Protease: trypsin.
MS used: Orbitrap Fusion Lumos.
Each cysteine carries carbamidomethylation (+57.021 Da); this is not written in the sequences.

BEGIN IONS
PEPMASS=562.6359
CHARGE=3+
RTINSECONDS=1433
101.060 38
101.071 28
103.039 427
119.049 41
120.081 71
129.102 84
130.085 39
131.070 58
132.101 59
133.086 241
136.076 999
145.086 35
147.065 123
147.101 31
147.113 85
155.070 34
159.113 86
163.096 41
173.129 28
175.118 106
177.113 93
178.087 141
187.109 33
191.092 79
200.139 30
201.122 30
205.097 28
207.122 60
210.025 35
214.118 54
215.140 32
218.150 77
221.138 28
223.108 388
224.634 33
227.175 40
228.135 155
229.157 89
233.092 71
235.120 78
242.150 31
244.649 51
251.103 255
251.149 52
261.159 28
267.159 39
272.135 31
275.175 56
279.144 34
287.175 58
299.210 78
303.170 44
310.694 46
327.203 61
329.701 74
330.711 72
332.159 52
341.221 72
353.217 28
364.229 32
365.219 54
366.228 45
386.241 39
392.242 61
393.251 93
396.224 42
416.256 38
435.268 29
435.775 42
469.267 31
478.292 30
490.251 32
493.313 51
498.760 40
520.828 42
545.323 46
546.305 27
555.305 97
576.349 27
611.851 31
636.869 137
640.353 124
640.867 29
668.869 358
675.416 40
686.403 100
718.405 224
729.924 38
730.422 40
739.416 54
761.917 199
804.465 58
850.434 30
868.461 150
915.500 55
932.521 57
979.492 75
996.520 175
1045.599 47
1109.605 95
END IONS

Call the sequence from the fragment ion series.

Precursor m/z 562.6359, charge 3+, neutral mass 1684.886 Da.

y fragments, read from the C-terminus, starting with one water and one proton (19.018):
y1 147.113: +128.095 = K
y2 218.150: +71.037 = A
y3 365.219: +147.069 = F
y4 493.313: +128.094 = K
y5 640.353: +147.040 = M(+15.99)
y6 739.416: +99.063 = V
y7 868.461: +129.045 = E
y8 996.520: +128.059 = Q
y9 1109.605: +113.085 = L/I
MH+ minus the last y ion: 576.29 = a gap that this step does not resolve

Together the steps give [gap 576.29]LQEVM[+15.9949]KFAK, with each open stretch written as its mass. L is written for L/I.

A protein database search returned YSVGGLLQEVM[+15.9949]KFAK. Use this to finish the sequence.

The gap of 576.29 is YSVGGL, calculated 576.291.
The peptide's calculated mass is 1684.886 Da.

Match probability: 0.99
Marked peaks: 101.071 [imm(Q)], 120.081 [imm(F)], 129.102 [y1-H2O], 130.085 [y1-NH3], 136.076 [imm(Y)], 147.113 [y1], 159.113 [int SV-CO], 187.109 [int SV], 200.139 [y2-H2O], 201.122 [y2-NH3], 214.118 [int VGG], 218.150 [y2], 223.108 [a2], 227.175 [int LL], 228.135 [int GGL], 233.092 [b2-H2O], 242.150 [int LQ], 251.103 [b2], 327.203 [int VGGL], 332.159 [b3-H2O], 341.221 [int GGLL], 365.219 [y3], 490.251 [y8-NH3 2+], 493.313 [y4], 498.760 [y8 2+], 546.305 [y9-H2O 2+], 555.305 [y9 2+], 576.349 [y5-CH4SO], 611.851 [y10 2+], 636.869 [y12-CH4SO 2+], 640.353 [y5], 668.869 [y12 2+], 675.416 [y6-CH4SO], 686.403 [y13-CH4SO 2+], 718.405 [y13 2+], 729.924 [y14-CH4SO 2+], 730.422 [y14-CH4SO 2+ isotope], 739.416 [y6], 761.917 [y14 2+], 804.465 [y7-CH4SO], 868.461 [y7], 932.521 [y8-CH4SO], 979.492 [y8-NH3], 996.520 [y8], 1045.599 [y9-CH4SO], 1109.605 [y9]